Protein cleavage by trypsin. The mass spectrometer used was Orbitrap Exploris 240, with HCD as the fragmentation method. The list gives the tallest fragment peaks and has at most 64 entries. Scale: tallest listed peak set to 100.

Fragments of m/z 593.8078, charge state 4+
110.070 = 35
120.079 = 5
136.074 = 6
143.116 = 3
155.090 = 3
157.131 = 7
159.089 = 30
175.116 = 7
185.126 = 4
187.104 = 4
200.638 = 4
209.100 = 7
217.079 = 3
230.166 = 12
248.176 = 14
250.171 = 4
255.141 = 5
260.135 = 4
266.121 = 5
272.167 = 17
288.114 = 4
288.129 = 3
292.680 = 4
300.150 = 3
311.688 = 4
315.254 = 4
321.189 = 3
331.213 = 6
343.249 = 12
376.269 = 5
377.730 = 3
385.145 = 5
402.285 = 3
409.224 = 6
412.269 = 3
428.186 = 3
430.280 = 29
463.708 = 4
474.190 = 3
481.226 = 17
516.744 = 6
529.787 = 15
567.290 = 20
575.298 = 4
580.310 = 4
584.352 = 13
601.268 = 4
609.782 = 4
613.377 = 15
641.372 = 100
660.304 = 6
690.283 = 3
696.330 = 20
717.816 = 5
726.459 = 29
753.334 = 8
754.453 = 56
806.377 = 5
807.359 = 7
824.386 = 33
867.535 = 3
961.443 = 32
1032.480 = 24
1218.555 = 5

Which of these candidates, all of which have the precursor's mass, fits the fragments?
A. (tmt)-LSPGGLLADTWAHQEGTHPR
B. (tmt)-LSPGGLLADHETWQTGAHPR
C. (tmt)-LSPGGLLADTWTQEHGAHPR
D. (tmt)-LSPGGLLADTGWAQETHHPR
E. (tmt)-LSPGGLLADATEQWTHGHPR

Choice A ((tmt)-LSPGGLLADTWAHQEGTHPR). b and y ion matches: 21 for A, 12 for B, 16 for C, 14 for D and 12 for E.

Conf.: 0.99
Peak assignments:
- y1 +R, 175.116
- y2 +P, 272.167
- y3 +H, 409.224
- y5 +GT, 567.290
- y6 +E, 696.330
- y7 +Q, 824.386
- y8 +H, 961.443
- y8++, 481.226
- y9 +A, 1032.480
- y9++, 516.744
- y10 +W, 1218.555
- y10++, 609.782
- y11++ +T, 660.304
- y12++ +D, 717.816
- y13++ +A, 753.334
- b1 +(tmt)-L, 343.249
- b2 +S, 430.280
- b4 +PG, 584.352
- b5 +G, 641.372
- b6 +L, 754.453
- b7 +L, 867.535
- y2-NH3, 255.141
- y7-H2O, 806.377
- y7-NH3, 807.359
- y10-NH3++, 601.268
- b2-H2O, 412.269
- a1, 315.254
- a2, 402.285
- a5, 613.377
- a6, 726.459
- int. LA-CO, 157.131
- int. LA, 185.126
- int. AH, 209.100
- int. DT, 217.079
- int. TW-CO, 260.135
- int. HQ, 266.121
- int. ADT, 288.114
- int. TW, 288.129
- int. LAD, 300.150
- int. ADTW, 474.190
- imm. H, 110.070
- imm. W, 159.089
- whole tag, 230.166